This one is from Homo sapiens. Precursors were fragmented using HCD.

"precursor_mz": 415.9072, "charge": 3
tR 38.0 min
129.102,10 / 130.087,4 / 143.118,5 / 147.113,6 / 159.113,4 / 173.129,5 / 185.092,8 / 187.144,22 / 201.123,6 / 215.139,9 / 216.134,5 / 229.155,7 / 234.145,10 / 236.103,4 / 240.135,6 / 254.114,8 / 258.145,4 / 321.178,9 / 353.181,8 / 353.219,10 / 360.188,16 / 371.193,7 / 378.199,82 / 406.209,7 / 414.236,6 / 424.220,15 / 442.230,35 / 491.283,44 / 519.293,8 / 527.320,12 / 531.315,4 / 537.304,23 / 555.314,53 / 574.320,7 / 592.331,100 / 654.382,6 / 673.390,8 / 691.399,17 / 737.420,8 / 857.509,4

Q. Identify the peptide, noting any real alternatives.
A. PSSVALVTLGSSK (0.99)

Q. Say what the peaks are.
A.
129.102 → y1-H2O
130.087 → y1-NH3
147.113 → y1
173.129 → internal-VT-CO
185.092 → b2
187.144 → internal-TL-CO
201.123 → internal-VT
215.139 → internal-TL
216.134 → y2-H2O
234.145 → y2
240.135 → internal-SVA-H2O
254.114 → b3-H2O
258.145 → internal-SVA
321.178 → y3
353.181 → b4-H2O
360.188 → y4-H2O
371.193 → b4
378.199 → y4
414.236 → a5
424.220 → b5-H2O
442.230 → b5
491.283 → y5
527.320 → a6
531.315 → y11^2+
537.304 → b6-H2O
555.314 → b6
574.320 → y6-H2O
592.331 → y6
654.382 → b7
673.390 → y7-H2O
691.399 → y7
737.420 → b8-H2O
857.509 → y9-H2O

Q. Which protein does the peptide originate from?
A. Nuclear pore membrane glycoprotein 210 (NUP210, Q8TEM1), residues 648 to 660.

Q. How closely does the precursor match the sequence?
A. The calculated m/z is 415.9065, so the error is +1.7 ppm.